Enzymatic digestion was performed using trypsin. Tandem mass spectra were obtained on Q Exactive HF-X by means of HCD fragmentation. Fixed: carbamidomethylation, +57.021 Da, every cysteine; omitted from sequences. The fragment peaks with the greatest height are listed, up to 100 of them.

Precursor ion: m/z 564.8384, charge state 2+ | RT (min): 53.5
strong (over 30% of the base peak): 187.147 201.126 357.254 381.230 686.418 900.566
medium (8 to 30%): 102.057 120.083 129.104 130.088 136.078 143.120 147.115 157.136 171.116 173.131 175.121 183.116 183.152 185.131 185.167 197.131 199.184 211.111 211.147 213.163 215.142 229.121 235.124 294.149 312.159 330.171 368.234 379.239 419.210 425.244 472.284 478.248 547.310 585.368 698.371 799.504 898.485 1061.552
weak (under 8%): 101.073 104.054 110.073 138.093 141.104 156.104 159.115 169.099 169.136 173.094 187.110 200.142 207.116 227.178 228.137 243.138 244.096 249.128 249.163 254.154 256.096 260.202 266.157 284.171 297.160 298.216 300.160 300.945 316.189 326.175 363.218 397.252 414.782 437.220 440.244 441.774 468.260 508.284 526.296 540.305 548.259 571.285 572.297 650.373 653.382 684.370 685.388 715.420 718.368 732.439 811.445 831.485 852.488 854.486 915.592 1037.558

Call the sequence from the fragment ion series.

With a charge of 2+, the precursor at m/z 564.8384 amounts to 1127.662 Da as a neutral molecule.

y series, C-terminal end first, starting from the mass of water plus a proton (19.018):
y1 147.115: +128.097 = K
y2 260.202: +113.087 = L/I
y3 357.254: +97.052 = P
y4 472.284: +115.030 = D
y5 585.368: +113.084 = L/I
y6 686.418: +101.050 = T
y7 799.504: +113.086 = L/I
Going from the last y ion to the whole peptide (MH+): 329.17 = a stretch that the mass alone does not identify

b ions read from the N-terminal end; the starting point is a proton (1.007):
b2 229.121: +228.114 = tentatively D + L/I, or E + V, order unknown
b3 330.171: +101.050 = T

Putting the steps together: [gap 228.114]TLTLDPLK. This is not a full sequence. L stands for leucine or isoleucine, which have the same mass.

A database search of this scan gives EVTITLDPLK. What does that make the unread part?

228.114: EV, 228.111 by calculation
The peptide's calculated mass is 1127.644 Da.

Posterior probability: 99%
Fragment assignments: 102.06: a1, 129.10: y1-18, 130.09: y1-17, 147.12: y1, 201.13: a2, 211.11: b2-18, 229.12: b2, 260.20: y2, 312.16: b3-18, 316.19: int TIT, 326.18: int LDP, 330.17: b3, 357.25: y3, 425.24: b4-18, 441.77: y8-18(2+), 472.28: y4, 526.30: b5-18, 585.37: y5, 686.42: y6, 799.50: y7